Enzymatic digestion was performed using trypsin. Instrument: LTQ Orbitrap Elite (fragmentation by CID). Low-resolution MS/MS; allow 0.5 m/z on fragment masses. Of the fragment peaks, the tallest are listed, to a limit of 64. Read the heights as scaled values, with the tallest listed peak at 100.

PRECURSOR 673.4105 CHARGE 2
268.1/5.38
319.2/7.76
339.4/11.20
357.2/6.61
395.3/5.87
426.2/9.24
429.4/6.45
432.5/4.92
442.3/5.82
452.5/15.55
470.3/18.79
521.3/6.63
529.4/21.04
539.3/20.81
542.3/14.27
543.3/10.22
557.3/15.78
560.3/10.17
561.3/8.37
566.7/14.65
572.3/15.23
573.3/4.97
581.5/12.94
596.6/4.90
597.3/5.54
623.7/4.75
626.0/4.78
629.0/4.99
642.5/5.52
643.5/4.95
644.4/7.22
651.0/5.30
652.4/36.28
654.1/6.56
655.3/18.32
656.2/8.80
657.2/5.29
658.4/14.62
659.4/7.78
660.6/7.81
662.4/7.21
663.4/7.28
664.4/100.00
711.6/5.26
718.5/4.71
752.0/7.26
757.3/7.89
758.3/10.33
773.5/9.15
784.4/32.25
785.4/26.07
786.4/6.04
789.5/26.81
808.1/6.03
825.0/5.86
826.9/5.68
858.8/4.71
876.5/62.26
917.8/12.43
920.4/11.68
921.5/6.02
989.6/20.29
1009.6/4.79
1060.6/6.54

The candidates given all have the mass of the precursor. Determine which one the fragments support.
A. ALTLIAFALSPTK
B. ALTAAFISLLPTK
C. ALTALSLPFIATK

C, namely ALTALSLPFIATK.

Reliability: 99%
Assigned peaks: [(268.1, "b3-18"), (319.2, "y3"), (357.2, "b4"), (395.3, "y7^2+"), (442.3, "a5"), (470.3, "b5"), (539.3, "b6-18"), (557.3, "b6"), (572.3, "y11-18^2+"), (581.5, "y11^2+"), (652.4, "b7-18"), (658.4, "y6-18"), (664.4, "prec-18^2+"), (789.5, "y7"), (876.5, "y8"), (989.6, "y9"), (1009.6, "b10-18"), (1060.6, "y10")]